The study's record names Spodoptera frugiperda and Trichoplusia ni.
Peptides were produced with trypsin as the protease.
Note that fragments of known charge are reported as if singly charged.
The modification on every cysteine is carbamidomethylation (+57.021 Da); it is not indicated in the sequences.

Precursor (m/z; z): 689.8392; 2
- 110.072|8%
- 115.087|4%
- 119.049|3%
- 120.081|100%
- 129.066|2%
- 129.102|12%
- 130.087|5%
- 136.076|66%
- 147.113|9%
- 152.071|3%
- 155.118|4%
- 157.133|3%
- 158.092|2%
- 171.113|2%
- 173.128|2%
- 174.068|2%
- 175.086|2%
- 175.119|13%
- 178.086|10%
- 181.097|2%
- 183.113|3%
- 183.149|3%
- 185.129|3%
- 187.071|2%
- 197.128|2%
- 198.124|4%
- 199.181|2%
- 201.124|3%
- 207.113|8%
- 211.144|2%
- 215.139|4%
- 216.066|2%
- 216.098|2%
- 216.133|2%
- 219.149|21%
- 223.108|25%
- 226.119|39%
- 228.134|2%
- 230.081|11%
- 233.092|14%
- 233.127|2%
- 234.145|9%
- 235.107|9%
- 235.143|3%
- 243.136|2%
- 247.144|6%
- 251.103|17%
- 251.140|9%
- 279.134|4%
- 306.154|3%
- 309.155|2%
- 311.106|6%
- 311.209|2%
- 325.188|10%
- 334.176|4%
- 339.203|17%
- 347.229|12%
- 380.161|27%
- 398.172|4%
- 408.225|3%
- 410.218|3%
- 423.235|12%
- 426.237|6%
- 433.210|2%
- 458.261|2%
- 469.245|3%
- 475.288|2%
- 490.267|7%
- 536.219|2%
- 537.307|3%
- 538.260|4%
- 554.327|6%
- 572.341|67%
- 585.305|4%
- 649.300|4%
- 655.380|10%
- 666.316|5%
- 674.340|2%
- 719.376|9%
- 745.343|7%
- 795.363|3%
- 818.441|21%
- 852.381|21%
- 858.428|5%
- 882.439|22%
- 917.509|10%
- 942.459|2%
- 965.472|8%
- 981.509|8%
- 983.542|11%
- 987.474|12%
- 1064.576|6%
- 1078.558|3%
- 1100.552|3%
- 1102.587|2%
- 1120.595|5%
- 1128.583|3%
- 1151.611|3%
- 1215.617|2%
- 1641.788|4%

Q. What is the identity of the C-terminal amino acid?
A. Residue: lysine (K).

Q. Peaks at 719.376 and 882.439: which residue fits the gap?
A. Between the peaks lies a gap of 163.063, matching tyrosine (Y), for which the residue mass is 163.063.

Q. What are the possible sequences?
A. YSFVYM[Oxidation]PQLSK
Conf.: 0.99

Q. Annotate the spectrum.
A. 120.081 immonium F | 129.102 y1-H2O | 130.087 y1-NH3 | 136.076 immonium Y | 147.113 y1 | 173.128 int(LS-CO) | 183.113 int(LS-H2O) | 198.124 int(PQ-CO) | 201.124 int(LS) | 207.113 int(SF-CO) | 216.133 y2-H2O | 219.149 int(FV-CO) | 223.108 a2 | 226.119 int(PQ) | 233.092 b2-H2O | 234.145 y2 | 235.107 int(SF) | 247.144 int(FV) | 251.103 b2 | 311.106 int(YM[Oxidation]) | 334.176 int(SFV) | 339.203 int(PQL) | 347.229 y3 | 380.161 b3-H2O | 398.172 b3 | 426.237 int(PQLS) | 433.210 y7-NH3 2+ | 458.261 y4-NH3 | 475.288 y4 | 536.219 int(YM[Oxidation]PQ) | 554.327 y5-H2O | 572.341 y5 | 655.380 y6-CH4SO | 719.376 y6 | 818.441 y7-CH4SO | 882.439 y7 | 917.509 y8-CH4SO | 981.509 y8 | 1064.576 y9-CH4SO | 1128.583 y9 | 1151.611 y10-CH4SO | 1215.617 y10

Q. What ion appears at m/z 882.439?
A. The ion y7 gives the peak at m/z 882.439; it corresponds to the last 7 residues (YMPQLSK), charge 1+.

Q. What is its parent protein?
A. SFRICE_010156 (SFRICE_010156, A0A2H1VU05, Spodoptera frugiperda), residues 692 to 702 (shared; other genes: 1).

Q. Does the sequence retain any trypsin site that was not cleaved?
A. None were missed.